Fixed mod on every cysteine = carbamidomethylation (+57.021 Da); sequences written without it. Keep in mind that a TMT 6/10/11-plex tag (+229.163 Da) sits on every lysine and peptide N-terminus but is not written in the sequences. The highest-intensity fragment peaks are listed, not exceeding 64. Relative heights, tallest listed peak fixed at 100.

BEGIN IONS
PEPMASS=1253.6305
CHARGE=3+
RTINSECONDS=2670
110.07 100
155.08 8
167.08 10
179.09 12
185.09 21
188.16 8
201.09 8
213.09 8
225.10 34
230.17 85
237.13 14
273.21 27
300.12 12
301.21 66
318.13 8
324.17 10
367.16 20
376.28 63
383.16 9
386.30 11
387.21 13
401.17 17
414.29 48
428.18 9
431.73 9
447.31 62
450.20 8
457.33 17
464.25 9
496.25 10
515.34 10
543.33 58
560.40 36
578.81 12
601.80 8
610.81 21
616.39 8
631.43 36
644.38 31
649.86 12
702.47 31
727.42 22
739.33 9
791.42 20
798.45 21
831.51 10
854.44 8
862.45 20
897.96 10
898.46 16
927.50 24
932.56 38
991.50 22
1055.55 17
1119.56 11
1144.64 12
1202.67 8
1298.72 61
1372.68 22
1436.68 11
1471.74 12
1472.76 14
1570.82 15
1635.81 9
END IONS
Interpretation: ALETM(ox)AEQTTDVVHSPSTDTTPGPDTEAALAK - 0.99
Mods: oxidation on M5
Precursor error: +2.3 ppm
Matched intensity: 85%
Bond coverage: 18 of 31
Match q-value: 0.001
Species: Mus musculus
Measured neutral mass: 3757.870 Da
Fragment ions: H immonium 110.07 | cleaved tag 230.17 | b1+ 301.21 | y1+ 376.28 | y2+ 447.31 | y11+ 1298.72 | b3+ 543.33 | b2+ 414.29 | y7+ 932.56 | y3+ 560.40 | y4+ 631.43 | internal HS 225.10 | y5+ 702.47 | b4+ 644.38 | a1+ 273.21 | b7-CH4SO+ 927.50 | b7+ 991.50 | b5-CH4SO+ 727.42 | b11-CH4SO+ 1372.68 | b6-CH4SO+ 798.45 | internal SP 185.09 | internal PGPD 367.16 | b5+ 791.42 | b6+ 862.45 | b8-CH4SO+ 1055.55 | internal PSTD 401.17 | b13-CH4SO+ 1570.82 | internal VH 237.13 | b12-CH4SO+ isotope 1472.76 | internal TTD-H2O 300.12 | y11++ 649.86 | b12-CH4SO+ 1471.74 | y9+ 1144.64 | a2+ 386.30 | b8+ 1119.56 | b11+ 1436.68 | internal VHS 324.17 | y6+ 831.51 | a3+ 515.34 | internal SP-H2O 167.08 | a4+ 616.39 | internal PD 213.09 | internal TTD 318.13 | internal AE 201.09 | internal PG 155.08

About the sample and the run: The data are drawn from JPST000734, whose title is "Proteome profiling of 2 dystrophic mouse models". In terms of species, the sample is from Mus musculus. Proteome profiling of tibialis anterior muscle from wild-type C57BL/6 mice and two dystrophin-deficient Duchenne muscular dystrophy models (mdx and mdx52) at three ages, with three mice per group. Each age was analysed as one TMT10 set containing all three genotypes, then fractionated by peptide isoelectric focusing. Recorded for this sample: strain: C57BL/6 background; material: tibialis anterior muscle; health: mixed: healthy and Duchenne muscular dystrophy models; multiplexed genotypes: wild type, mdx, mdx52 (3 mice each); fraction: IEF fraction 15. Digestion enzyme: trypsin. Instrument: Q Exactive, HCD.